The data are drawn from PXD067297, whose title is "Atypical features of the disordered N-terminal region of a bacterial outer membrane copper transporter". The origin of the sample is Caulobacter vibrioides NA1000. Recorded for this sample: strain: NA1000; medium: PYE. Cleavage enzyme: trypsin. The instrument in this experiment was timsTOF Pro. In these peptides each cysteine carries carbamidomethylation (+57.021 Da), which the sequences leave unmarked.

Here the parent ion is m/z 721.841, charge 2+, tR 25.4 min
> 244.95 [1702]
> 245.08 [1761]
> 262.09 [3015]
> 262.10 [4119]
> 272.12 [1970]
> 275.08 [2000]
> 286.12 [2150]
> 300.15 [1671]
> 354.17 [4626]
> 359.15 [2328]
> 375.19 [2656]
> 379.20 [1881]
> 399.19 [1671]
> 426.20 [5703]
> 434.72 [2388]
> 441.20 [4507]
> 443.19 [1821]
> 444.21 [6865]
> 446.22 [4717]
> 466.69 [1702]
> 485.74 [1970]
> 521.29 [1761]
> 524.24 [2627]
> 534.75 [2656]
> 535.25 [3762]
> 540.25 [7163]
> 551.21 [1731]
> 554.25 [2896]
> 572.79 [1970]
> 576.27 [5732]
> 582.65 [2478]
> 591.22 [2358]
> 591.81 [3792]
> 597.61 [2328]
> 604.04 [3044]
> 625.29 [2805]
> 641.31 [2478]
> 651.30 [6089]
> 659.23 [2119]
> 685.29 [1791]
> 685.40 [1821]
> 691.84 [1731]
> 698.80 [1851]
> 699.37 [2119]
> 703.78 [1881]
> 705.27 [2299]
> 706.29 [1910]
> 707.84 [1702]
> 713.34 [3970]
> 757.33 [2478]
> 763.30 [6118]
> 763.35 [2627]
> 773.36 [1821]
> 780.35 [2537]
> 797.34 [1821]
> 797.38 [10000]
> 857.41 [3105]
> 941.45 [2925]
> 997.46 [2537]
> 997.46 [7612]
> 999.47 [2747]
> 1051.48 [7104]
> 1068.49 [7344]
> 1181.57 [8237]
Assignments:
m/z 245.08: y2-NH3
m/z 262.10: y2
m/z 375.19: y3
m/z 426.20: b4-H2O
m/z 444.21: b4
m/z 446.22: y4
m/z 524.24: b5-NH3
m/z 554.25: PQQAE internal
m/z 625.29: PQQAEA internal
m/z 651.30: b6-H2O
m/z 713.34: prec-NH3 2+
m/z 757.33: y7-NH3
m/z 780.35: b7-NH3
m/z 797.38: b7
m/z 997.46: b9
m/z 999.47: y9
m/z 1051.48: b10-NH3
m/z 1068.49: b10
m/z 1181.57: b11
ID: QDISPQQAEALNE, probability 0.80
Neutral mass: 1441.667 Da